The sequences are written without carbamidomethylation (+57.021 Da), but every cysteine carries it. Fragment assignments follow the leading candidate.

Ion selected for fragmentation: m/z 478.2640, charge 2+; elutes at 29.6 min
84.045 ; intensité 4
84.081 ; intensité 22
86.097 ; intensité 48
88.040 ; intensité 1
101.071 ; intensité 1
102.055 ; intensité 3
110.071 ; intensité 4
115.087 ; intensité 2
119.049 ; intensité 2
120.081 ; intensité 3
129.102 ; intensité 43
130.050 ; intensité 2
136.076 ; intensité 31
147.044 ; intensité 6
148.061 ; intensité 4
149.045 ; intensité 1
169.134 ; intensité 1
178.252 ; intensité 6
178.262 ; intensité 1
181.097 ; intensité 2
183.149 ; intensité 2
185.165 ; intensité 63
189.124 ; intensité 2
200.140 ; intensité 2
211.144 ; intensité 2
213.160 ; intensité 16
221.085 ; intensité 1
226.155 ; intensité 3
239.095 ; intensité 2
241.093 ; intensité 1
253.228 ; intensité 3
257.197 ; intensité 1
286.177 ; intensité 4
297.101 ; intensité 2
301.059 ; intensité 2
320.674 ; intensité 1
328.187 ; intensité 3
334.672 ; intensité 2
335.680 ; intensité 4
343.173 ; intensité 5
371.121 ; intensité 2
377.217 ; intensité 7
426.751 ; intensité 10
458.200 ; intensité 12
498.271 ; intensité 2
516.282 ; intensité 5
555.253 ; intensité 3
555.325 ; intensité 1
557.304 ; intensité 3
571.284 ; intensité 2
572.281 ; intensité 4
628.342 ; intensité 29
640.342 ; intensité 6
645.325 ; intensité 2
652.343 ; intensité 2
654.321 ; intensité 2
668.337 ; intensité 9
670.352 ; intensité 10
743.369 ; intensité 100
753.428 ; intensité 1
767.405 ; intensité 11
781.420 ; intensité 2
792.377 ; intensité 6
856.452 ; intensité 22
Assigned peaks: 189.124 = y2 +LG; 286.177 = y3 +P; 557.304 = y5 +RD; 628.342 = y6 +A; 743.369 = y7 +D; 856.452 = y8 +L; 213.160 = b2 +VL; 328.187 = b3 +D; 555.325 = b5 +AR; 670.352 = b6 +D; 335.680 = b6^2; 767.405 = b7 +P; 652.343 = b6-H2O; 185.165 = a2; 183.149 = internal PL-CO; 211.144 = internal PL; 343.173 = internal DAR; 458.200 = internal DARD; 86.097 = imm. L/I; 88.040 = imm. D
Call: VLDARDPLG (prob. 99%)
Modifications: none; Chemical formula: C41H70N12O14; Calculated monoisotopic mass: 954.5134 Da; Mass error: +0.0 ppm; Share of listed intensity explained: 60%; Bonds covered: 7 of 8; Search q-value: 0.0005

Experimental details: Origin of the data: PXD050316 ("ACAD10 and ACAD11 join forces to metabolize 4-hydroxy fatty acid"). Species of origin: Homo sapiens. The sample: material: cell lysate affinity pull-down; extract: anti-HA pull-down. Cleaved with Glu-C. Recorded with HCD fragmentation (instrument: Orbitrap Fusion Lumos).